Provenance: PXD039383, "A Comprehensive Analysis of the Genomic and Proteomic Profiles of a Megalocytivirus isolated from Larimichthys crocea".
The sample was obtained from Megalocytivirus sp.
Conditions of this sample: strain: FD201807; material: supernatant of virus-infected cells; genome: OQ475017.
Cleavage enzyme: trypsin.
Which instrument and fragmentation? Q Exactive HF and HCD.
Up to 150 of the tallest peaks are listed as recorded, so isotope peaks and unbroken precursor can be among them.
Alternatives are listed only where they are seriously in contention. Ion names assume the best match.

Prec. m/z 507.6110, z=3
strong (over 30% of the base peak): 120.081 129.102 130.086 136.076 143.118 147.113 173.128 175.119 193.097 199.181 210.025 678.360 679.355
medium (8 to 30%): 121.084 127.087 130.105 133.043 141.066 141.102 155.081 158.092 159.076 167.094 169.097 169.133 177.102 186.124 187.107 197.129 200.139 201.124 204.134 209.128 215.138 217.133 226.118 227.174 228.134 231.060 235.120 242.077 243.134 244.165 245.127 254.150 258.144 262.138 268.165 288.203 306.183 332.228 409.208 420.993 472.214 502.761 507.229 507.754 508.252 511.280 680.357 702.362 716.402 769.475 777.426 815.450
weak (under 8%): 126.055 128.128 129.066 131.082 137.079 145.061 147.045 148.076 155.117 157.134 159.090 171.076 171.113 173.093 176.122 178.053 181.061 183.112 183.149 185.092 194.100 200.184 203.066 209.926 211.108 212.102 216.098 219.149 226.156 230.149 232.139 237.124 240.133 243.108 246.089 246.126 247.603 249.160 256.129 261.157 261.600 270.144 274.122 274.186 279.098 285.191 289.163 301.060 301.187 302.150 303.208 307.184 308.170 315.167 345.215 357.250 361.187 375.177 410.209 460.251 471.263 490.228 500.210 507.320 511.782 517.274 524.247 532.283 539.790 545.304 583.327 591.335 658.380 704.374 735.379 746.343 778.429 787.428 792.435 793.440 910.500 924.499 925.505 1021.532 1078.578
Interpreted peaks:
ion	m/z
Imm-F	120.081
Imm-F M+1	121.084
y1-H2O	129.102
y1-NH3	130.086
y1-H2O M+1	130.105
Imm-C(cam)	133.043
y1	147.113
a2	199.181
a2 M+1	200.184
b2	227.174
internal GPF	302.150
y2	332.228
y8-NH3++	502.761
y8++	511.280
y8++ M+1	511.782
y9++	539.790
y4	591.335
y5	678.360
b12-NH3++	679.355
y12++	704.374
y6	777.426
y6 M+1	778.429
y7	924.499
y7 M+1	925.505
y9	1078.578
Suggested sequence: ILESGPFVSC[+57.0215]VK[+57.0215]K
Assignment confidence: leaning, 75%
Alternative assignments: -